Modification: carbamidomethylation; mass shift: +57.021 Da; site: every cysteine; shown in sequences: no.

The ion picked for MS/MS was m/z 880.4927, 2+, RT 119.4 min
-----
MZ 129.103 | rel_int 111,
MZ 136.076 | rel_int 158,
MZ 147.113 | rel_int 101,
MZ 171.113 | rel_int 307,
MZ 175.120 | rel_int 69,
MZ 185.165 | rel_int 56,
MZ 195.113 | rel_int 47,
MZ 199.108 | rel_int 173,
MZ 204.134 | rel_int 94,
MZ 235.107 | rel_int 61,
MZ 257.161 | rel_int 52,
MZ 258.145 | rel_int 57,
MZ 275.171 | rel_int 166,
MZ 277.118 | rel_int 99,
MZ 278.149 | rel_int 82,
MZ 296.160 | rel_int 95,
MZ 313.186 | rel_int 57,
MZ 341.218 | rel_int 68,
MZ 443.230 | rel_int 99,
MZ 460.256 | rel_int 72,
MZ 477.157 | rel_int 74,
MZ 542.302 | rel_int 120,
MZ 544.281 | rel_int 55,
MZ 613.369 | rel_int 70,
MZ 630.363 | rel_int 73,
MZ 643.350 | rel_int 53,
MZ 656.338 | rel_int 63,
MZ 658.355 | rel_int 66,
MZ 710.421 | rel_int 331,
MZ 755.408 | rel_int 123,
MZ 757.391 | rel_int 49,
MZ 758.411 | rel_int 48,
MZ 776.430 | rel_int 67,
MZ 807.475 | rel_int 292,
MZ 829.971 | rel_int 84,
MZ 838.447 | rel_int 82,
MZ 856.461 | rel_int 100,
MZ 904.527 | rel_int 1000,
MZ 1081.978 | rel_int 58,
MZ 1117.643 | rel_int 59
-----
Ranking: {"TPPTFVNVPPPPAGIQK": "99%"}
Intensity explained: 79%
Protein's organism: Caenorhabditis elegans
Explained peaks: y(1)-H2O at 129.103, y(1) at 147.113, a(2) at 171.113, PP internal at 195.113, b(2) at 199.108, y(2)-H2O at 257.161, y(2)-NH3 at 258.145, y(2) at 275.171, b(3)-H2O at 278.149, b(3) at 296.160, VNV internal at 313.186, PPTF internal at 443.230, FVNV internal at 460.256, PPTFV internal at 542.302, b(5) at 544.281, y(6) at 613.369, b(6) at 643.350, PPTFVN internal at 656.338, PTFVNV internal at 658.355, y(7) at 710.421, b(7) at 757.391, y(8) at 807.475, y(16)(2+) at 829.971, b(8)-H2O at 838.447, b(8) at 856.461, y(9) at 904.527, y(11) at 1117.643

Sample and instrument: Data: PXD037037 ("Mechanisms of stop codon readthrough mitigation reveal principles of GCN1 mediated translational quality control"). Organisms in this study: Caenorhabditis elegans and Homo sapiens. Cleavage enzyme: trypsin. The fragmentation method was HCD, and the measurements were made on Q Exactive HF.